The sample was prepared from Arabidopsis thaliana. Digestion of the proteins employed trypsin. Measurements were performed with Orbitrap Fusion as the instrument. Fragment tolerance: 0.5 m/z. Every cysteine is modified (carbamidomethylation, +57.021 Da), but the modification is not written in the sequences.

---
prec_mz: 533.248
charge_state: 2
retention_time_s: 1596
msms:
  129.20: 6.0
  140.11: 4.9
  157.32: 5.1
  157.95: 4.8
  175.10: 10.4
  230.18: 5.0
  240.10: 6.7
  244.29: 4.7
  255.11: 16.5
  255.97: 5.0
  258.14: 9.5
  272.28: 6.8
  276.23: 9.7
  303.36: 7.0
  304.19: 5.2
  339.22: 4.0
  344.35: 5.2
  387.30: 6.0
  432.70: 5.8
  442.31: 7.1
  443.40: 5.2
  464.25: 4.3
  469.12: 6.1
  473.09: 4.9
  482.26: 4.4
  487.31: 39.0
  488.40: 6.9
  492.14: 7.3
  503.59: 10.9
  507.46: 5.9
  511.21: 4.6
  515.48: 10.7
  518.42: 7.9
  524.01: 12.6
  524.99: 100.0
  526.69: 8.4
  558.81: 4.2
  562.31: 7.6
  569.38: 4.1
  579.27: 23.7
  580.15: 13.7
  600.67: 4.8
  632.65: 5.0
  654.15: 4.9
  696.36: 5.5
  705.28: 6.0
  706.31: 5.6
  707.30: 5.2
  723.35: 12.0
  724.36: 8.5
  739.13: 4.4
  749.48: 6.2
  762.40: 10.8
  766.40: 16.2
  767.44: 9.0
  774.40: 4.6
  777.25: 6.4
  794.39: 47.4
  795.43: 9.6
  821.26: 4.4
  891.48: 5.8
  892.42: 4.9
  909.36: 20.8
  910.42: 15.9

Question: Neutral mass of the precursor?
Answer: The neutral mass is 1064.481 Da, from (m/z − 1.00728) × 2.

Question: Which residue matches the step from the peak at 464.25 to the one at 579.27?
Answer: For a gap of 115.02, the match is aspartate (D), with residue mass 115.03.

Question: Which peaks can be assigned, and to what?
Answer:
- y1 +R, 175.10
- y2 +P, 272.28
- y5 +GSA, 487.31
- y7 +CD, 762.40
- y8 +F, 909.36
- b3 +RFC, 464.25
- b4 +D, 579.27
- b6 +GS, 723.35
- b7 +A, 794.39
- y2-NH3, 255.11
- b4-NH3, 562.31
- b6-H2O, 705.28
- b7-NH3, 777.25
- a1, 129.20
- a2, 276.23
- a7, 766.40
- y5 isotope, 488.40
- b7 isotope, 795.43

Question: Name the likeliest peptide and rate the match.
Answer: RFCDGSAPR (prob. 0.99)

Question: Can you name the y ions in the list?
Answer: y1, y2, y5, y7 and y8.

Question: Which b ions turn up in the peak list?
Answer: b3, b4, b6 and b7.

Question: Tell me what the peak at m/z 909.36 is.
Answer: That's y8 at m/z 909.36, in other words the last 8 residues (FCDGSAPR), charge 1+.

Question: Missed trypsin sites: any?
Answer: Uncut after R1; total 1.